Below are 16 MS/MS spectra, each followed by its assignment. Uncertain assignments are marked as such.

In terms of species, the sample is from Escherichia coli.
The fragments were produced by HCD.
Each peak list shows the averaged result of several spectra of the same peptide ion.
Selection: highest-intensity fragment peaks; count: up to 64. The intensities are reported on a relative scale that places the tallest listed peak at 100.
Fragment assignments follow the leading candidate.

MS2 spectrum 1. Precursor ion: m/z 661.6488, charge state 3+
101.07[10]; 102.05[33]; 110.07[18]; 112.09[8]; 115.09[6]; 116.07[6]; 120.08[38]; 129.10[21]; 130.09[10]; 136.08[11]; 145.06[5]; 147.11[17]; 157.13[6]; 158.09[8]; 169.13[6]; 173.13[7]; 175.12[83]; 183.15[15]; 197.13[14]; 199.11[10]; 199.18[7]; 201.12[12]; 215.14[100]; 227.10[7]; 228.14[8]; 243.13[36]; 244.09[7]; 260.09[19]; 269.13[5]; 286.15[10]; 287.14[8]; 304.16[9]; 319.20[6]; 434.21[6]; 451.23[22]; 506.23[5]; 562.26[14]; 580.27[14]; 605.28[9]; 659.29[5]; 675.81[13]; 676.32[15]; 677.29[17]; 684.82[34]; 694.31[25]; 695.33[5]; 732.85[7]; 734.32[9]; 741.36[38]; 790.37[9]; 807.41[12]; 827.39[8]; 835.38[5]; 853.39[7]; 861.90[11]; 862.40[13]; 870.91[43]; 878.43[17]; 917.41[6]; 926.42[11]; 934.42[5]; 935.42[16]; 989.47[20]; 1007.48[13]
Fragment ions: 175.12 = y(1) +R, 304.16 = y(2) +E, 451.23 = y(3) +F, 580.27 = y(4) +E, 694.31 = y(5) +N, 807.41 = y(6) +L, 878.43 = y(7) +A, 1007.48 = y(8) +E, 684.82 = y(11)++ +PLE(na), 741.36 = y(12)++ +L, 827.39 = y(14)++ +GD, 870.91 = y(15)++ +S, 935.42 = y(16)++ +E, 243.13 = b(2) +LE, 158.09 = y(1)-NH3, 286.15 = y(2)-H2O, 287.14 = y(2)-NH3, 434.21 = y(3)-NH3, 562.26 = y(4)-H2O, 677.29 = y(5)-NH3, 790.37 = y(6)-NH3, 989.47 = y(8)-H2O, 675.81 = y(11)-H2O++, 732.85 = y(12)-NH3++, 861.90 = y(15)-H2O++, 862.40 = y(15)-NH3++, 926.42 = y(16)-H2O++, 215.14 = a(2), 145.06 = int. SG, 228.14 = int. LN, 244.09 = int. NE, 260.09 = int. SGD, 102.05 = imm E, 112.09 = imm R-NH3, 120.08 = imm F, 676.32 = y(11)-H2O++ isotope
Likeliest peptide: LESGDLPLEEALNEFER plus a sodium ion in place of a proton (+21.982 Da), site not determined
Probability: 0.99
Species: Escherichia coli

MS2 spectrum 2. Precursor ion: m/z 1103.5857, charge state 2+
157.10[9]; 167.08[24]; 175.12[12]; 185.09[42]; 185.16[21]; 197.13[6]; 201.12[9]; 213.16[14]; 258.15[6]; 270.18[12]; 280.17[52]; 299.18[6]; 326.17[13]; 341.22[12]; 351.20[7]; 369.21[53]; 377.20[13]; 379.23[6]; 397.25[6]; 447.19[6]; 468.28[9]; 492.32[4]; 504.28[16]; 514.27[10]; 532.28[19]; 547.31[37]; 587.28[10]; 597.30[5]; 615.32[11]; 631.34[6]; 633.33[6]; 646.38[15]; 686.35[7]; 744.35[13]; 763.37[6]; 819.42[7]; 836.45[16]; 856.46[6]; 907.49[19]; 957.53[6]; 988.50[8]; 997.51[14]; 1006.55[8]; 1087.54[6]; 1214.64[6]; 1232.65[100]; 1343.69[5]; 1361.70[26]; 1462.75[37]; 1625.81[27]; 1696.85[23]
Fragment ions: 377.20 = y(3) +TEK, 547.31 = y(5) +GL, 646.38 = y(6) +V, 836.45 = y(7) +W(kyn), 907.49 = y(8) +A, 1006.55 = y(9) +V, 1232.65 = y(11) +PE, 1361.70 = y(12) +E, 1462.75 = y(13) +T, 1625.81 = y(14) +Y, 1696.85 = y(15) +A, 997.51 = y(18)++ +PSI, 213.16 = b(2) +VI, 397.25 = b(4) +PS, 258.15 = y(2)-H2O, 819.42 = y(7)-NH3, 1214.64 = y(11)-H2O, 1343.69 = y(12)-H2O, 988.50 = y(18)-H2O++, 379.23 = b(4)-H2O, 492.32 = b(5)-H2O, 185.16 = a(2), 157.10 = int. VG, 167.08 = int. PS-H2O, 185.09 = int. PS, 201.12 = int. SI, 270.18 = int. VGL, 326.17 = int. PEV, 369.21 = int. PSIA, 532.28 = int. PSIAY, 587.28 = int. PEVAW(kyn), 633.33 = int. PSIAYT, 686.35 = int. PEVAW(kyn)V
Likeliest peptide: VIPSIAYTEPEVAW(kyn)VGLTEK
Probability: 0.99
Mods: oxidation to kynurenine on W14
Share of listed intensity explained: 76%
Bonds covered: 13 of 19
Species: Escherichia coli

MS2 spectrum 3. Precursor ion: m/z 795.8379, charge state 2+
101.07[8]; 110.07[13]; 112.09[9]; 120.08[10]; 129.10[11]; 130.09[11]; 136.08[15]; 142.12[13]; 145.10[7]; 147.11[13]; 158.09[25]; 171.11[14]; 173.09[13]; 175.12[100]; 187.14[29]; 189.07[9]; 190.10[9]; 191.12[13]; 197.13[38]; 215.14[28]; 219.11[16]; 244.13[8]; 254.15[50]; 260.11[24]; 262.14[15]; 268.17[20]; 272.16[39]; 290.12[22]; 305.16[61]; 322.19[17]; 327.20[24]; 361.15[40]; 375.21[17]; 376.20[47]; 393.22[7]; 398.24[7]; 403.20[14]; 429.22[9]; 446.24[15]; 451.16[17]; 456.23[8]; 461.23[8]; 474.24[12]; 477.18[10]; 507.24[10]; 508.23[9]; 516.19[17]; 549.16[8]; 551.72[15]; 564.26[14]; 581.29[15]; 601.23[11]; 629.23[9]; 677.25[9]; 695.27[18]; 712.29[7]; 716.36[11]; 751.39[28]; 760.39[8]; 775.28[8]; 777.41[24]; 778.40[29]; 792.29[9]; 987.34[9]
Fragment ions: 147.11 = y(1) +K, 262.14 = y(2) +D, 461.23 = y(4) +AQ, 215.14 = b(2) +LT, 129.10 = y(1)-H2O, 130.09 = y(1)-NH3, 244.13 = y(2)-H2O, 551.72 = y(9)-NH3++, 197.13 = b(2)-H2O, 268.17 = b(3)-H2O, 187.14 = a(2), 101.07 = imm Q, 136.08 = imm Y
Likeliest peptide: LTAADYEDNVAQDK + a potassium ion in place of a proton (+37.956 Da) (site open)
Probability: 0.90
Species: Escherichia coli

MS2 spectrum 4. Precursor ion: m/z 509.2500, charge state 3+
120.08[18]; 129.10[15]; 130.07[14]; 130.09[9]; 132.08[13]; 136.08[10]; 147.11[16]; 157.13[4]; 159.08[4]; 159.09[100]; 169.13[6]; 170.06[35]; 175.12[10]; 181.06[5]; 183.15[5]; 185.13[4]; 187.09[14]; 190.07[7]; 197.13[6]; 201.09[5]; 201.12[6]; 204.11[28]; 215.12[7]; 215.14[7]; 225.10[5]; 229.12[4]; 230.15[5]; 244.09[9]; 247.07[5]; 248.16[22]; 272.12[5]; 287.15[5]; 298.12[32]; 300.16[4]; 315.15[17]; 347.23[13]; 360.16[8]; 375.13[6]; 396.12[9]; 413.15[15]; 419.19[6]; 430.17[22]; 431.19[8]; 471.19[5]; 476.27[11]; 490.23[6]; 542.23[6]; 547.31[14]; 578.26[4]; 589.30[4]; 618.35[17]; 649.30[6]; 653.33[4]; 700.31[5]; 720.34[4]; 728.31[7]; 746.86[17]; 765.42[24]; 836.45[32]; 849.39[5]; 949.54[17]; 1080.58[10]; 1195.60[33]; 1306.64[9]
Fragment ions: 147.11 = y(1) +K, 248.16 = y(2) +T, 347.23 = y(3) +V, 476.27 = y(4) +E, 547.31 = y(5) +A, 618.35 = y(6) +A, 765.42 = y(7) +F, 836.45 = y(8) +A, 949.54 = y(9) +L, 315.15 = b(2) +WQ, 430.17 = b(3) +D, 129.10 = y(1)-H2O, 130.09 = y(1)-NH3, 230.15 = y(2)-H2O, 298.12 = b(2)-NH3, 413.15 = b(3)-NH3, 287.15 = a(2), 157.13 = int. LA-CO, 185.13 = int. LA, 201.09 = int. AE, 201.12 = int. VT, 229.12 = int. EV, 244.09 = int. QD, 272.12 = int. AAE, 300.16 = int. AEV, 419.19 = int. FAAE, 120.08 = imm F, 159.09 = imm W
Likeliest peptide: WQDM(ox)LAFAAEVTK
Probability: 0.99
Mods: oxidation on M4
Share of listed intensity explained: 57%
Bonds covered: 11 of 12
Species: Escherichia coli

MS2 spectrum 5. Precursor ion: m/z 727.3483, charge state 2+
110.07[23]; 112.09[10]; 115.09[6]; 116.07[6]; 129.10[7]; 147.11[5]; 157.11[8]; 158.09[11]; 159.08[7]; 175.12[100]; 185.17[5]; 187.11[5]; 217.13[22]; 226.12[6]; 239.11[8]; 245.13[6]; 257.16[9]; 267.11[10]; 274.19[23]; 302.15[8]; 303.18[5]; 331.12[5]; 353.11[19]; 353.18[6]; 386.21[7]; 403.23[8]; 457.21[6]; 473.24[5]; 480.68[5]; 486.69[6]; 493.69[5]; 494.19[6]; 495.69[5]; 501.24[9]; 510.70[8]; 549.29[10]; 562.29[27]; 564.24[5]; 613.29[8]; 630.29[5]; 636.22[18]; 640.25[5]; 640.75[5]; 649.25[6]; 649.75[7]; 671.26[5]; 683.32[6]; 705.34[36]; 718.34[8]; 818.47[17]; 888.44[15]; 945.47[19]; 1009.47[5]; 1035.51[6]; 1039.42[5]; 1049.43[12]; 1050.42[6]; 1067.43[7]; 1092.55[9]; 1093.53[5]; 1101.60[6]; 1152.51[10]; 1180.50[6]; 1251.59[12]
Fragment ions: 175.12 = y(1) +R, 274.19 = y(2) +V, 818.47 = y(7), 1101.60 = y(10) +APD, 159.08 = b(2) +TG, 353.11 = b(4) +GD(na), 636.22 = b(7) +APD, 1067.43 = b(11), 1180.50 = b(12) +I, 157.11 = y(1)-H2O, 158.09 = y(1)-NH3, 257.16 = y(2)-NH3, 1152.51 = a(12), 718.34 = prec-H2O++, 112.09 = imm R-NH3
Likeliest peptide: TGGDAPDQTTTIVR and a sodium ion in place of a proton (+21.982 Da), position not fixed by the fragments
Probability: 0.90
Species: Escherichia coli

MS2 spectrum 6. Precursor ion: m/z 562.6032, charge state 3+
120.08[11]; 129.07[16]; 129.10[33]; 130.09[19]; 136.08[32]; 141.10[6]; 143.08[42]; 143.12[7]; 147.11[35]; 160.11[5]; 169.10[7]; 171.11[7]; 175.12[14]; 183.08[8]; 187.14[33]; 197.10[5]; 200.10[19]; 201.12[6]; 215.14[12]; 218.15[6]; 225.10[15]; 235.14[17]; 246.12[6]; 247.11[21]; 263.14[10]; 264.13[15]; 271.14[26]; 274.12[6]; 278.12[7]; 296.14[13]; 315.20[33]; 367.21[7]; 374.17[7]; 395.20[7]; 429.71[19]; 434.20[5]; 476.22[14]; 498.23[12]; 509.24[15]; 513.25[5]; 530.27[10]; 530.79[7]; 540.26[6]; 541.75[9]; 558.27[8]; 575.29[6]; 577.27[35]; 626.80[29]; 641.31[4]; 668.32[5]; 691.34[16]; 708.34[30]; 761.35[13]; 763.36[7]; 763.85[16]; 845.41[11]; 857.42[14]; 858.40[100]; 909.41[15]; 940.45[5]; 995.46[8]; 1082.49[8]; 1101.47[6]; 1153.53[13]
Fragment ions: 147.11 = y(1) +K, 218.15 = y(2) +A, 315.20 = y(3) +P, 476.22 = y(4) +C(cm), 575.29 = y(5) +V, 761.35 = y(7) +GE, 858.40 = y(8) +P, 429.71 = y(8)++, 995.46 = y(9) +H, 498.23 = y(9)++, 1082.49 = y(10) +S, 541.75 = y(10)++, 1153.53 = y(11) +A, 577.27 = y(11)++, 626.80 = y(12)++ +V, 708.34 = y(13)++ +Y, 143.08 = b(2) +AA, 271.14 = b(3) +Q, 434.20 = b(4) +Y, 691.34 = b(7) +VAS, 129.10 = y(1)-H2O, 130.09 = y(1)-NH3, 201.12 = y(2)-NH3, 763.36 = y(14)-H2O++, 763.85 = y(14)-NH3++, 141.10 = int. PA-CO, 143.12 = int. VA-CO, 169.10 = int. PA, 171.11 = int. VA, 197.10 = int. SH-CO, 200.10 = int. AQ, 225.10 = int. SH, 235.14 = int. YV-CO, 263.14 = int. YV, 278.12 = int. ASH-H2O, 296.14 = int. ASH, 395.20 = int. VASH, 136.08 = imm Y
Likeliest peptide: AAQYVASHPGEVC(cm)PAK
Probability: 0.99
Mods: carboxymethylation on C13
Share of listed intensity explained: 72%
Bonds covered: 13 of 15
Species: Escherichia coli

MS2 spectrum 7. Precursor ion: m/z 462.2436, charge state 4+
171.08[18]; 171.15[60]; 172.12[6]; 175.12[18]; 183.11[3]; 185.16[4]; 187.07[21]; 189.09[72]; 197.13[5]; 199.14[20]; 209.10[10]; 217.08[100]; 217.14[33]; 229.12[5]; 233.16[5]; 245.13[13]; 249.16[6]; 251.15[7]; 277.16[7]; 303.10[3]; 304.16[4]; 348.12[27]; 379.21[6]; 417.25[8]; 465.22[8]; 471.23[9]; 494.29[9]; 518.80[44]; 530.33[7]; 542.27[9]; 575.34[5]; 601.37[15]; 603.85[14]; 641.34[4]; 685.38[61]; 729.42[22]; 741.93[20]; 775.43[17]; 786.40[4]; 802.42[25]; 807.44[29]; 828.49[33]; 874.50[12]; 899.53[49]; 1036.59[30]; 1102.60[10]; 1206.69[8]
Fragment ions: 175.12 = y(1) +R, 304.16 = y(2) +E, 417.25 = y(3) +L, 530.33 = y(4) +L, 601.37 = y(5) +A, 729.42 = y(6) +Q, 828.49 = y(7) +V, 899.53 = y(8) +A, 1036.59 = y(9) +H, 518.80 = y(9)++, 575.34 = y(10)++ +I, 1206.69 = y(11) +G, 603.85 = y(11)++, 685.38 = y(12)++ +Y, 741.93 = y(13)++ +I, 217.08 = b(2) +SE, 465.22 = b(8)-H2O++, 189.09 = a(2), 209.10 = int. HA, 249.16 = int. IY-CO, 251.15 = int. IH, 277.16 = int. IY, 379.21 = int. GIHA, 471.23 = int. YGIH
Likeliest peptide: SEM(ox)IYGIHAVQALLER
Probability: 0.99
Mods: oxidation on M3
Share of listed intensity explained: 62%
Bonds covered: 14 of 15
Species: Escherichia coli

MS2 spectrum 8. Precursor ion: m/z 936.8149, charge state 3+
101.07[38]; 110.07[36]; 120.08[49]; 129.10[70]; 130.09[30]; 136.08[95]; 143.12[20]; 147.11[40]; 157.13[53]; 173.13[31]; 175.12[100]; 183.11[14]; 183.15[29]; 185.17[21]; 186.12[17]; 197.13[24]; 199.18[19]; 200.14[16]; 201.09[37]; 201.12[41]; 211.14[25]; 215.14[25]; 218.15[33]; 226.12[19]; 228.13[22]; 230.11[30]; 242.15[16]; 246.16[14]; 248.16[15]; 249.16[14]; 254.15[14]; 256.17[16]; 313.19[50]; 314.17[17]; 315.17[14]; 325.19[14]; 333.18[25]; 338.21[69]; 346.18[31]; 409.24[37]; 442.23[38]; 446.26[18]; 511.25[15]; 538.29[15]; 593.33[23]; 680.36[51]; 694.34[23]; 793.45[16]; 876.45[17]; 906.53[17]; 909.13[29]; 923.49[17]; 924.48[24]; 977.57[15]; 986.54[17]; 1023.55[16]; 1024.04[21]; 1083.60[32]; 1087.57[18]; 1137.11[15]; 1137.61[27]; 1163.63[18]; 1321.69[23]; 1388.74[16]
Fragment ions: 147.11 = y(1) +K, 218.15 = y(2) +A, 333.18 = y(3) +D, 446.26 = y(4) +L, 593.33 = y(5) +F, 680.36 = y(6) +S, 793.45 = y(7) +I, 906.53 = y(8) +L, 977.57 = y(9) +A, 1163.63 = y(11) +GE, 129.10 = y(1)-H2O, 130.09 = y(1)-NH3, 200.14 = y(2)-H2O, 201.12 = y(2)-NH3, 315.17 = y(3)-H2O, 313.19 = int. AIQ, 314.17 = int. EAL, 346.18 = int. PTF, 442.23 = int. AIQE, 101.07 = imm Q, 120.08 = imm F
Likeliest peptide: NPTFDTEKAIQELGTGEALISFLDAK
Probability: 0.90
Mods: none
Share of listed intensity explained: 36%
Bonds covered: 10 of 25

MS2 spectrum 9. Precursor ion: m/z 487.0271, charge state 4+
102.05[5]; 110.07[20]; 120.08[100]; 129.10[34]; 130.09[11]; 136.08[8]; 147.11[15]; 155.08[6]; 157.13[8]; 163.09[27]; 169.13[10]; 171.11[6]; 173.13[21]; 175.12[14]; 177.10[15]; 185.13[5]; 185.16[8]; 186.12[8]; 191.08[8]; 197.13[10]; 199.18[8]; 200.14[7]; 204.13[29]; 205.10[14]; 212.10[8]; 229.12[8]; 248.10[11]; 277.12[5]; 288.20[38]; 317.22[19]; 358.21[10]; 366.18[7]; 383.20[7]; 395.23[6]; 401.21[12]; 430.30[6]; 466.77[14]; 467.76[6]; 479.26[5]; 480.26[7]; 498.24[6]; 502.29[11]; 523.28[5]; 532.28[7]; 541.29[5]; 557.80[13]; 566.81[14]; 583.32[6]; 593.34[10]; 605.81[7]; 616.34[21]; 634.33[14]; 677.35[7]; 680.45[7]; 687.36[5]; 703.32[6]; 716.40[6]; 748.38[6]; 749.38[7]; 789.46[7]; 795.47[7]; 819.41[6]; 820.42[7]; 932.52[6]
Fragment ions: 147.11 = y(1) +K, 204.13 = y(2) +G, 317.22 = y(3) +L, 430.30 = y(4) +L, 680.45 = y(6) +HL, 795.47 = y(7) +D, 932.52 = y(8) +H, 466.77 = y(8)++, 502.29 = y(9)++ +A, 566.81 = y(10)++ +E, 616.34 = y(11)++ +V, 716.40 = y(13)++ +SL, 186.12 = b(2) +KG, 401.21 = b(4) +T(carb)A, 129.10 = y(1)-H2O, 130.09 = y(1)-NH3, 557.80 = y(10)-H2O++, 383.20 = b(4)-H2O, 583.32 = b(6)-H2O, 366.18 = int. DHL, 479.26 = int. DHLL, 102.05 = imm E, 110.07 = imm H
Likeliest peptide: KGT(carb)AISLVEAHDHLLLGK
Probability: 0.99
Mods: carbamylation on T3
Share of listed intensity explained: 37%
Bonds covered: 13 of 17
Species: Escherichia coli

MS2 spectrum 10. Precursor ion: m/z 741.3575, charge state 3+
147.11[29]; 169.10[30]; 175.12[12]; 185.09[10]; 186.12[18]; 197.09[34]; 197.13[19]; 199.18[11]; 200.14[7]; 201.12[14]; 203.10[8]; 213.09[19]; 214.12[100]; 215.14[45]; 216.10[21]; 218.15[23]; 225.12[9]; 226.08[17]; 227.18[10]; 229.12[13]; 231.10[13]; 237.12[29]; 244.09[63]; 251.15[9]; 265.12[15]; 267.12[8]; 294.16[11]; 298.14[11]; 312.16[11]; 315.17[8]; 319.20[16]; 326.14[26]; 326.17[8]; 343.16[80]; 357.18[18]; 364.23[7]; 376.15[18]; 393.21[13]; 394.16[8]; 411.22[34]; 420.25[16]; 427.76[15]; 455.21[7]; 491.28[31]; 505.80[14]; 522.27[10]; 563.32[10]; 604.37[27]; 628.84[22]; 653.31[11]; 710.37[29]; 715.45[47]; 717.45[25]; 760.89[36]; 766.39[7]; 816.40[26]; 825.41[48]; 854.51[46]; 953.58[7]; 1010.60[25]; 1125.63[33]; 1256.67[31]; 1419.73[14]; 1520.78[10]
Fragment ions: 175.12 = y(1) +R, 214.12 = b(2) +VN, 343.16 = b(3) +E, 197.09 = b(2)-NH3, 326.14 = b(3)-NH3, 186.12 = a(2), 315.17 = a(3)
Likeliest peptide: VNEIETYMDGVHLIC(cam)TTAR
Probability: 0.60

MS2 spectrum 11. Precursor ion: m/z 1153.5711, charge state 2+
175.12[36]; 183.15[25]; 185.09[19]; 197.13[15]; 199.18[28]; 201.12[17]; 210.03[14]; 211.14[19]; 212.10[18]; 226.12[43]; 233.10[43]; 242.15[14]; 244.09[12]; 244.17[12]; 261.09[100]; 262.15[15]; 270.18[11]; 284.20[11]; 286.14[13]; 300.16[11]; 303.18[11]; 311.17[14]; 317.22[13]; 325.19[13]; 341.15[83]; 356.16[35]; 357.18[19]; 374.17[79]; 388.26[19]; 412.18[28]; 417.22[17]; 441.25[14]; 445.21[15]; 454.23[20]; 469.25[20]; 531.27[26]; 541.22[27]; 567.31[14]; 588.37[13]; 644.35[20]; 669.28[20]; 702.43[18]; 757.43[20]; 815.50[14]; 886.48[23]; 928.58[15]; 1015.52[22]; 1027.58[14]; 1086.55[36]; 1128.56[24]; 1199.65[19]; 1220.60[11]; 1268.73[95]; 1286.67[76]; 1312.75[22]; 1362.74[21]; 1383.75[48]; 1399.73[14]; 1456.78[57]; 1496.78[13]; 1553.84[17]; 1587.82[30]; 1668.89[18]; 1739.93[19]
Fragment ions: 317.22 = y(3) +AVK, 388.26 = y(4) +A, 588.37 = y(6) +SL, 702.43 = y(7) +N, 815.50 = y(8) +L, 928.58 = y(9) +L, 1268.73 = y(12) +PNE, 1383.75 = y(13) +D, 1553.84 = y(15) +GI, 261.09 = b(2) +EM, 374.17 = b(3) +L, 356.16 = b(3)-H2O, 469.25 = b(4)-H2O, 233.10 = a(2), 242.15 = int. AAV, 286.14 = int. GID, 341.15 = int. PNE, 357.18 = int. NEL, 454.23 = int. PNEL, 567.31 = int. PNELL
Likeliest peptide: EMLIAD(ph)GIDPNELLNSLAAVK
Probability: 0.99
Mods: phosphorylation on D6
Share of listed intensity explained: 42%
Bonds covered: 11 of 20
Species: Escherichia coli

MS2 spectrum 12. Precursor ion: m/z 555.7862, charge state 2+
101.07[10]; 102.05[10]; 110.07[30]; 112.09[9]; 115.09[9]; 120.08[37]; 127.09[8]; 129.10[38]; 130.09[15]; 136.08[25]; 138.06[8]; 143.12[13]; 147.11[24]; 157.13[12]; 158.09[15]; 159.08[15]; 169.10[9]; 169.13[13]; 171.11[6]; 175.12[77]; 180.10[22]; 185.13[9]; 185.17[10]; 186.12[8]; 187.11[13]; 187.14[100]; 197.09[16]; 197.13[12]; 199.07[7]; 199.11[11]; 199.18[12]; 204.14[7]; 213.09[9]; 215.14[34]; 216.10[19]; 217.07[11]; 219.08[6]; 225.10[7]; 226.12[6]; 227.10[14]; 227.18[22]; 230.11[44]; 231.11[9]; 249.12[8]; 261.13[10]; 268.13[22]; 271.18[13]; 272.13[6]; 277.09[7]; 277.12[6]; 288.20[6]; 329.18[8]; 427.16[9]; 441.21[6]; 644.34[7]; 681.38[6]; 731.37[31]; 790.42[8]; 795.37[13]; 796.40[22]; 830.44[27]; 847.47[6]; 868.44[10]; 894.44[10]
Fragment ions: 175.12 = y(1) +R, 681.38 = y(6), 796.40 = y(7) +D, 159.08 = b(2) +TG, 216.10 = b(3) +G, 158.09 = y(1)-NH3, 110.07 = imm H, 112.09 = imm R-NH3
Likeliest peptide: TGGVDANALHR
Probability: 0.99
Mods: none
Share of listed intensity explained: 19%
Bonds covered: 5 of 10
Species: Escherichia coli

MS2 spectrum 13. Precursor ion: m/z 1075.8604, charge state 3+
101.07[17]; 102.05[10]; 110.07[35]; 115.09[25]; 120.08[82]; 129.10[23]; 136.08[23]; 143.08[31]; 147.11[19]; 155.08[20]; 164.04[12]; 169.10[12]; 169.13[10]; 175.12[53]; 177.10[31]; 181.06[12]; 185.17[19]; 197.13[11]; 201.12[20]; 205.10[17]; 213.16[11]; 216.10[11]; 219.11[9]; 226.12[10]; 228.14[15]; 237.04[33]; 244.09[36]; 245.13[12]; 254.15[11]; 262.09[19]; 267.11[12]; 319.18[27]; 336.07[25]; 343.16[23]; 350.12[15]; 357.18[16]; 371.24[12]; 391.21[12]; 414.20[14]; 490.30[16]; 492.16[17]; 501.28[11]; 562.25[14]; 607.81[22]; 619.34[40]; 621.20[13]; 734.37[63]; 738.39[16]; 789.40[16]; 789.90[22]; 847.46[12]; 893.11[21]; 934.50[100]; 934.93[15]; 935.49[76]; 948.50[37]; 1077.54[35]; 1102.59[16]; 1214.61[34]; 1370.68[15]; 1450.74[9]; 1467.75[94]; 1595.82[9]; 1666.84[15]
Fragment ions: 175.12 = y(1) +R, 490.30 = y(4) +LTT, 619.34 = y(5) +E, 734.37 = y(6) +D, 847.46 = y(7) +L, 948.50 = y(8) +T, 1077.54 = y(9) +E, 1214.61 = y(10) +H, 607.81 = y(10)++, 1370.68 = y(12) +GV, 1467.75 = y(13) +P, 1595.82 = y(14) +Q, 1666.84 = y(15) +A, 789.40 = y(14)-H2O++, 789.90 = y(14)-NH3++, 254.15 = int. PGV, 343.16 = int. NEV, 357.18 = int. LNE, 391.21 = int. PGVH, 414.20 = int. NEVA, 101.07 = imm Q, 102.05 = imm E, 110.07 = imm H, 120.08 = imm F
Likeliest peptide: NPIAMAAGFAC(cam)LNEVAQPGVHETLDELTTR
Probability: 0.90
Mods: carbamidomethylation on C11
Share of listed intensity explained: 45%
Bonds covered: 12 of 29
Species: Escherichia coli

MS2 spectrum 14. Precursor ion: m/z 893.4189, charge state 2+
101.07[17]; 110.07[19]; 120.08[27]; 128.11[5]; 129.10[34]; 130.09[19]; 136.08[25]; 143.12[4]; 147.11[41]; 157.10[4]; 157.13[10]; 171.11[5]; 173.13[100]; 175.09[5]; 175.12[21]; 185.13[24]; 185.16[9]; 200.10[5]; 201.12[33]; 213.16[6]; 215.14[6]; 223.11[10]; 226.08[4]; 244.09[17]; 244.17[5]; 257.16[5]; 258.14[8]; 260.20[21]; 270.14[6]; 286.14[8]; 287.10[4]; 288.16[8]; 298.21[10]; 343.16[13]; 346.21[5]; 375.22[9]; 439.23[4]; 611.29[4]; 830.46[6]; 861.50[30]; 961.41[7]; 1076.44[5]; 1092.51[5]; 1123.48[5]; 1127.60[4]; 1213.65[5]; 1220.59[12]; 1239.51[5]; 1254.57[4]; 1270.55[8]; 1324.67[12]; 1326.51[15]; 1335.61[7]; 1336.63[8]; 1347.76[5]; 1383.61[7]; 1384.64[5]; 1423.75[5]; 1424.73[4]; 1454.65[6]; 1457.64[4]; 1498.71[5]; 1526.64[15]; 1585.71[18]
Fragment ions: 147.11 = y(1) +K, 260.20 = y(2) +L, 375.22 = y(3) +D, 1335.61 = y(11), 1585.71 = y(13) +SY, 201.12 = b(2) +TV, 288.16 = b(3) +S, 1526.64 = b(13), 129.10 = y(1)-H2O, 130.09 = y(1)-NH3, 270.14 = b(3)-H2O, 173.13 = a(2), 101.07 = imm Q, 120.08 = imm F, 136.08 = imm Y, 1336.63 = y(11) isotope
Likeliest peptide: TVSYDSYQNAFIDLK plus a sodium ion in place of a proton (+21.982 Da), site not determined
Probability: 0.90
Species: Escherichia coli

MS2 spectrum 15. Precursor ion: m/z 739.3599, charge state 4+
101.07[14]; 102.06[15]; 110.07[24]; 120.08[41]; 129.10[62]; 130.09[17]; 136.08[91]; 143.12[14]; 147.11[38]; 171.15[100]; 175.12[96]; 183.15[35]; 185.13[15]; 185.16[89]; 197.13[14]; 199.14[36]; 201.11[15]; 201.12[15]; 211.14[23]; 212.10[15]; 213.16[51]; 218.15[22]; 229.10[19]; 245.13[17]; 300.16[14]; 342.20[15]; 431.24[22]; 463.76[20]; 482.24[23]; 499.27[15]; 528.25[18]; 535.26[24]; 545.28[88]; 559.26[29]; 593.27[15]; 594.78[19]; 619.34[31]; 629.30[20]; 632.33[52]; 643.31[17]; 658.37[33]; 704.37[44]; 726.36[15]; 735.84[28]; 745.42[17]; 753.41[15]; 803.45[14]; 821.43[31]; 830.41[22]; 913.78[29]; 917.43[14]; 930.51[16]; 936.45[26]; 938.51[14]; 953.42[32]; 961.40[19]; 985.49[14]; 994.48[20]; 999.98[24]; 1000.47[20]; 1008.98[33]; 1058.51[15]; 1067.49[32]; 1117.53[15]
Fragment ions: 175.12 = y(1) +R, 431.24 = y(4) +ANA, 545.28 = y(5) +N, 658.37 = y(6) +L, 821.43 = y(7) +Y, 936.45 = y(8) +D, 213.16 = b(2) +LV, 342.20 = b(3) +E, 185.16 = a(2), 985.49 = prec+++, 101.07 = imm Q, 102.06 = imm E, 136.08 = imm Y
Likeliest peptide: LVEEGAQVSAGQPILEM(ox)DLDYLNANAR with a sodium ion in place of a proton (+21.982 Da) (unlocalised)
Probability: 0.90
Species: Escherichia coli

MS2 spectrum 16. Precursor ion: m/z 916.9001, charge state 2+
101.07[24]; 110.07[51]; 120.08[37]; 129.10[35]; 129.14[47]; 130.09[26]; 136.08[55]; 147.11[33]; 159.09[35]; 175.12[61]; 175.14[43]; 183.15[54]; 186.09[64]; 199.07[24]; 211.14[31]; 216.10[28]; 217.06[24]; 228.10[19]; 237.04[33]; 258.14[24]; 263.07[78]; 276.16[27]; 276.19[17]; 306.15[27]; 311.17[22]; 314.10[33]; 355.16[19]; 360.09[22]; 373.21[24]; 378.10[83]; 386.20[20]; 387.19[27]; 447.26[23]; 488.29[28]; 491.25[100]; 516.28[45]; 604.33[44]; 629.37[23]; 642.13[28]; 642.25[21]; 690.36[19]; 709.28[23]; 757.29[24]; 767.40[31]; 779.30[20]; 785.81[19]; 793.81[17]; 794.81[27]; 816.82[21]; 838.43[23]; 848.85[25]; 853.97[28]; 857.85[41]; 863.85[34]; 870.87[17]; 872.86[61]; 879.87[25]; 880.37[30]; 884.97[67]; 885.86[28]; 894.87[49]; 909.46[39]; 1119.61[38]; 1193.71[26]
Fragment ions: 147.11 = y(1) +K, 276.16 = y(2) +E, 491.25 = y(4) +SQ, 604.33 = y(5) +I, 767.40 = y(6) +Y, 838.43 = y(7) +A, 909.46 = y(8) +A, 1119.61 = y(10) +PI, 263.07 = b(2) +M(ox)D, 378.10 = b(3) +D, 129.10 = y(1)-H2O, 130.09 = y(1)-NH3, 258.14 = y(2)-H2O, 386.20 = y(3)-H2O, 387.19 = y(3)-NH3, 199.07 = b(2)-CH4SO, 314.10 = b(3)-CH4SO, 360.09 = b(3)-H2O, 306.15 = int. AAY, 516.28 = int. PIAAY, 629.37 = int. PIAAYI, 101.07 = imm Q, 136.08 = imm Y
Likeliest peptide: M(ox)DDC(hex)APIAAYISQEK
Probability: 0.99
Mods: oxidation on M1 and a hexose on C4
Share of listed intensity explained: 40%
Bonds covered: 10 of 14
Species: Escherichia coli